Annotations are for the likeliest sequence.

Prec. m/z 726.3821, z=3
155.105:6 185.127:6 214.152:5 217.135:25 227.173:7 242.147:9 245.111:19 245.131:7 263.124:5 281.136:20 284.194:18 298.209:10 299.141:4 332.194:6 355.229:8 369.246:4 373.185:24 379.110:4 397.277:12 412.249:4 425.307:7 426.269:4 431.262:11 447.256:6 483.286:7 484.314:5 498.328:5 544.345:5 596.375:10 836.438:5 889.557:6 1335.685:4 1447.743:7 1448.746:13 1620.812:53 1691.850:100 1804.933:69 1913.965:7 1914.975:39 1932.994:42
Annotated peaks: 1691.850 (y15), 1804.933 (b16), 1620.812 (y14), 1932.994 (b17), 1914.975 (y17-H2O), 217.135 (a2), 373.185 (b3), 245.111 (y2), 1448.746 (y12), 242.147 (y4-H2O(2+)), 355.229 (internal IQI), 483.286 (y4-H2O), 245.131 (b2), 185.127 (internal IA), 1335.685 (y11), 426.269 (internal IQIA)
Shortlist:
1. MIQIAGDLEDLAMKFKKPE: 90%
Modifications: none; Molecular formula: C97H161N23O29S2; Error: -1.3 ppm; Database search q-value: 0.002; Protein: Putative phospholipase B-like 1 (Y37D8A.2, Q9XWV2); Residues: 182-200; Neutral mass: 2176.124 Da; Residues whose order the peaks leave open: M1-I2, G6-D7, E9-K16, P18-E19

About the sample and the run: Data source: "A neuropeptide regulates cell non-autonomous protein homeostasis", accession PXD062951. Organism: Caenorhabditis elegans. Sample details: material: whole worms (adult hermaphrodites); time: day 2 of adulthood; medium: liquid culture with E. coli OP50; extract: methanol/water/acetic acid peptide extract, delipidated, size-excluded, C18 desalted. Enzyme field: none; sample not digested. The data come from Q Exactive.